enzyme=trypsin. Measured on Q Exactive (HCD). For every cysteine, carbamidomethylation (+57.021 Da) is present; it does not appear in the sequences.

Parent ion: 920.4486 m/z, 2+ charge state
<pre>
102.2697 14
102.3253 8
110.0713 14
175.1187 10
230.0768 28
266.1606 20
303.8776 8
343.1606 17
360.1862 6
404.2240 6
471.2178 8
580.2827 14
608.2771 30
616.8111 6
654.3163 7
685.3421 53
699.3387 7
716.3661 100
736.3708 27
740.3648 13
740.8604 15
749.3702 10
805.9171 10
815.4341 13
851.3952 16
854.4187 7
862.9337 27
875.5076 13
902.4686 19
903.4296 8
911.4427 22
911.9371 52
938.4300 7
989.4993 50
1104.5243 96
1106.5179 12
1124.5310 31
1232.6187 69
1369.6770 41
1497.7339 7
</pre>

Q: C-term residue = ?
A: R, arginine.

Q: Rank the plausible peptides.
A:
1. DNLQHKDSSVPNTGTAR (0.99)

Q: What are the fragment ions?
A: immonium H 110.07 | y1 175.12 | b2 230.08 | int(HK) 266.16 | b3 343.16 | y4 404.22 | b4 471.22 | a5 580.28 | b5 608.28 | y12^2 616.81 | y13^2 685.34 | y7-NH3 699.34 | y7 716.37 | b6 736.37 | y14-H2O^2 740.36 | y14-NH3^2 740.86 | y14^2 749.37 | y15^2 805.92 | y8 815.43 | b7 851.40 | y16-NH3^2 854.42 | y16^2 862.93 | y9 902.47 | precursor-H2O^2 911.44 | precursor-NH3^2 911.94 | b8 938.43 | y10 989.50 | y11 1104.52 | b10-H2O 1106.52 | b10 1124.53 | y12 1232.62 | y13 1369.68 | y14 1497.73

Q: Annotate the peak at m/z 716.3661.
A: Peak at m/z 716.3661, assigned y7: the last 7 residues (PNTGTAR), charge 1+.

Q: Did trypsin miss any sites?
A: 1; cleavage was missed after K6.